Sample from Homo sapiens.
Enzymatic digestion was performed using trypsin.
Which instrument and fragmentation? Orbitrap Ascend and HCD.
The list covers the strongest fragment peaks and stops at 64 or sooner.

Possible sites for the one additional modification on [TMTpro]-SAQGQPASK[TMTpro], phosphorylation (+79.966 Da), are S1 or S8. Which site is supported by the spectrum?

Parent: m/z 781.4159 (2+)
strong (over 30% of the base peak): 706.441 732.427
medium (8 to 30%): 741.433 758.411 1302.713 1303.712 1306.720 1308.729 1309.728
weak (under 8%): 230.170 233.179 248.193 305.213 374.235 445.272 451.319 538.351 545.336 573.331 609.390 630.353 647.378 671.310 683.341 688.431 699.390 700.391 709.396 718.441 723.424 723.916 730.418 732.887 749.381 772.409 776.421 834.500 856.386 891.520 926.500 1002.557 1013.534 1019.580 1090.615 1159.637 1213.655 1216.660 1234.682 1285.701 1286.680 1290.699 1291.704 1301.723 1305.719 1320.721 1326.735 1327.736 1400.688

Assigned site S1: [TMTpro]-S[Phospho]AQGQPASK[TMTpro]. The signal assigned to y_2 at 538.351, y_4 at 706.441 and y_6 at 891.520 is compatible with S1 and not with S8.

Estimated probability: 99%
Labelled peaks: y_1 +K[TMTpro] (451.319), y_2 +S (538.351), y_3 +A (609.390), y_4 +P (706.441), y_5 +Q (834.500), y_6 +G (891.520), y_7 +Q (1019.580), y_8 +A (1090.615), b_3 +[TMTpro]-S[Phospho]AQ (671.310), b_5 +GQ (856.386), y_4-H2O (688.431), y_7-NH3 (1002.557), b_2-H3PO4 (445.272), b_3-H3PO4 (573.331), b_4-H3PO4 (630.353), b_5-H3PO4 (758.411), b_7-H3PO4 (926.500), b_8-H3PO4 (1013.534), p-H3PO4++ (732.427), p-H2O++ (772.409), tag ion (305.213)